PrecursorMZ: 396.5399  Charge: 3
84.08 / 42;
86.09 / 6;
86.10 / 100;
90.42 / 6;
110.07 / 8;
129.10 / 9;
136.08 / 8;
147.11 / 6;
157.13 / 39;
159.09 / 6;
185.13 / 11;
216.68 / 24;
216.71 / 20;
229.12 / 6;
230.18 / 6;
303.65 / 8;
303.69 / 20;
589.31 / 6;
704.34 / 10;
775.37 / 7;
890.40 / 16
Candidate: IALDADGHFTK
Match probability: 99%
Other contenders: none
Modified residues: none
Molecular formula: C53H82N14O17
Calculated monoisotopic mass: 1186.5982 Da
Intensity explained: 71%
Cleavages seen: 6 of 10
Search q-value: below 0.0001
Taxon: Streptococcus mutans
Neutral mass: 1186.598 Da
Order not shown by the fragments: I1-A2, G7-T10
Ions assigned:
84.08 / 42 = Imm-K-NH3;
86.09 / 6 = n/a;
86.10 / 100 = Imm-L/I;
90.42 / 6 = n/a;
110.07 / 8 = Imm-H;
129.10 / 9 = y1-H2O;
136.08 / 8 = n/a;
147.11 / 6 = y1;
157.13 / 39 = a2;
159.09 / 6 = n/a;
185.13 / 11 = b2;
216.68 / 24 = n/a;
216.71 / 20 = n/a;
229.12 / 6 = int LD;
230.18 / 6 = n/a;
303.65 / 8 = n/a;
303.69 / 20 = n/a;
589.31 / 6 = y5;
704.34 / 10 = y6;
775.37 / 7 = y7;
890.40 / 16 = y8

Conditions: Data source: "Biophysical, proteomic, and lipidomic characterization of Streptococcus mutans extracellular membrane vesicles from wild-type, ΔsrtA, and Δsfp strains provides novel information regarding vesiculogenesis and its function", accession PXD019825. The specimen is from Streptococcus mutans serotype C. Sample details: material: cytoplasmic membrane; medium: Terleckyj defined medium; genotype: wild type. The peptides result from digestion with trypsin. Acquisition instrument: Q Exactive HF.